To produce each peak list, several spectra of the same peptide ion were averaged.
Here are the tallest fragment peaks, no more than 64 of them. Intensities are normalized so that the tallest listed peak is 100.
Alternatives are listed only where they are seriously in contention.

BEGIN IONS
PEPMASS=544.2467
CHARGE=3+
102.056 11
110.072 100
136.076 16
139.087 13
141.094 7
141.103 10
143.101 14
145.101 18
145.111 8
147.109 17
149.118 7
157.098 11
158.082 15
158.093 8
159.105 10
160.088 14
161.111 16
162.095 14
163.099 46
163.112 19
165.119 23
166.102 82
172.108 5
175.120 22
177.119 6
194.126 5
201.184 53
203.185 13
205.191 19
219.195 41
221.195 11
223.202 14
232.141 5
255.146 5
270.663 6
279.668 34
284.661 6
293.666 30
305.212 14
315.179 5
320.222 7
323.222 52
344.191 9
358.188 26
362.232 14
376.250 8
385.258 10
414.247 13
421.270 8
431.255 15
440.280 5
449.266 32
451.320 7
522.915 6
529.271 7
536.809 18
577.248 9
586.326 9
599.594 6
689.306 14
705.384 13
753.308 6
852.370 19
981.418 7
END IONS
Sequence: [iTRAQ8plex]-GSHEYC[Carbamidomethyl]DVM[Oxidation]GR
Confidence: secure
Mods: an iTRAQ 8-plex tag on the N-terminus, carbamidomethylation on C6 and oxidation on M9; Calculated mass: 1629.7182 Da; Protein match: 2-amino-3-ketobutyrate coenzyme A ligase (kbl, P0AB77); Protein's organism: Escherichia coli; Order not shown by the fragments: C6-D7, V8-M9
Annotated peaks: 175.12 is y_1 | 232.14 is y_2 | 753.31 is y_6 | 362.23 is b_1 | 449.27 is b_2 | 586.33 is b_3 | 293.67 is b_3++ | 358.19 is b_4++ | 577.25 is b_7++ | 158.09 is y_1-NH3 | 315.18 is y_3-CH4SO | 414.25 is y_4-CH4SO | 529.27 is y_5-CH4SO | 689.31 is y_6-CH4SO | 852.37 is y_7-CH4SO | 981.42 is y_8-CH4SO | 431.26 is b_2-H2O | 284.66 is b_3-H2O++ | 421.27 is a_2 | 522.92 is precursor-CH4SO+++ | 102.06 is imm. E | 110.07 is imm. H | 136.08 is imm. Y | 305.21 is cleaved tag

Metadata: The sample comes from Escherichia coli. The peptide ions were fragmented by HCD.